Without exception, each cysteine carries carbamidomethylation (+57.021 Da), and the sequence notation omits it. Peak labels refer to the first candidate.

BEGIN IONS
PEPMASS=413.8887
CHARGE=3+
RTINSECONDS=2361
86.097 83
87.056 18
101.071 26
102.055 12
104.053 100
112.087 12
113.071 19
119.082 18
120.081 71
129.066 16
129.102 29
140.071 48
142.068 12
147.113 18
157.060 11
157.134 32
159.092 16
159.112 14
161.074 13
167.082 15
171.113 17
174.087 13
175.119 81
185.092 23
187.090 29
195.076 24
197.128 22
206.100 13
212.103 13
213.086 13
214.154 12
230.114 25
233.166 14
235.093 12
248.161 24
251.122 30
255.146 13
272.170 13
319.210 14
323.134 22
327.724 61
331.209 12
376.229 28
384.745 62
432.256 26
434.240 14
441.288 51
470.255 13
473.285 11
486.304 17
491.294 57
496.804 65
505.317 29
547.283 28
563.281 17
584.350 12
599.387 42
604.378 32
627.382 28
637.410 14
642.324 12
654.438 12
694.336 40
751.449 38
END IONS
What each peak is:
m/z 175.119: y1 +R
m/z 491.294: y4 +STK
m/z 604.378: y5 +I
m/z 751.449: y6 +F
m/z 376.229: y6++
m/z 470.255: y8++ +GM
m/z 473.285: y4-H2O
m/z 87.056: a1
m/z 174.087: a2
m/z 86.097: immonium L/I
m/z 104.053: immonium M
m/z 112.087: immonium R-NH3
m/z 120.081: immonium F
Top hit: NSVGMFISTKR
Conf.: very high
Also possible: n/a
Mods: none
Elemental formula: C53H90N16O16S
Precursor mass error: +0.1 ppm
Matched intensity: 32%
Residues the ladder does not order: N1-V3, G4-M5, S8-K10

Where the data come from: The sample under study is from Dreissena polymorpha. The proteins had been digested by trypsin. Measured on Q Exactive.